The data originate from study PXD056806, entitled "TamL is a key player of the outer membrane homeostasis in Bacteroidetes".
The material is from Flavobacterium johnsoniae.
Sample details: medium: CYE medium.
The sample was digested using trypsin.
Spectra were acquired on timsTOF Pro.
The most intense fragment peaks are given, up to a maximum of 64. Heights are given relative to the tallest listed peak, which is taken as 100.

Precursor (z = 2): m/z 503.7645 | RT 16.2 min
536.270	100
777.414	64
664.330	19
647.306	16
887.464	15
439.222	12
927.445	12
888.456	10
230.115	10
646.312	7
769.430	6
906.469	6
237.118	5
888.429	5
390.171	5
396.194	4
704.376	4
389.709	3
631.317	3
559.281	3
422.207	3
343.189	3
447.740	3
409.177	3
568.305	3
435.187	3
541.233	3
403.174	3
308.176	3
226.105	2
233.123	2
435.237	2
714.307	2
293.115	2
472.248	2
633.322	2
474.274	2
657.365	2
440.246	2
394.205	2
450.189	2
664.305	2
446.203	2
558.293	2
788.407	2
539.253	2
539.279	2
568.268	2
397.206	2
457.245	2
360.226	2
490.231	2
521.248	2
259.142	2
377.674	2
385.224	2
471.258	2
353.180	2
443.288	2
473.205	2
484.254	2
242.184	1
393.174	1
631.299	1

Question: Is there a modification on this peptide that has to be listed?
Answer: None.

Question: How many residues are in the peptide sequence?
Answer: The peptide is 8 residues long.

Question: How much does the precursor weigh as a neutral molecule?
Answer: By the relation M = (m/z − 1.00728) × 2, M is 1005.514 Da.

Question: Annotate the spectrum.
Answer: 439.222 is y_3 +YEK | 536.270 is y_4 +P | 664.330 is y_5 +Q | 777.414 is y_6 +L | 230.115 is b_2 +TQ | 471.258 is b_4 +LQ | 568.305 is b_5 +P | 646.312 is y_5-H2O | 647.306 is y_5-NH3 | 887.464 is y_7-H2O | 888.456 is y_7-NH3 | 293.115 is int YE

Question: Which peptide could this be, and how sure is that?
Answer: TQLQPYEK (99%)

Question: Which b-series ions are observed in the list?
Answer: b2, b4 and b5.

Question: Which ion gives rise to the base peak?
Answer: What appears at m/z 536.270 is y_4, namely the last 4 residues (PYEK), charge 1+.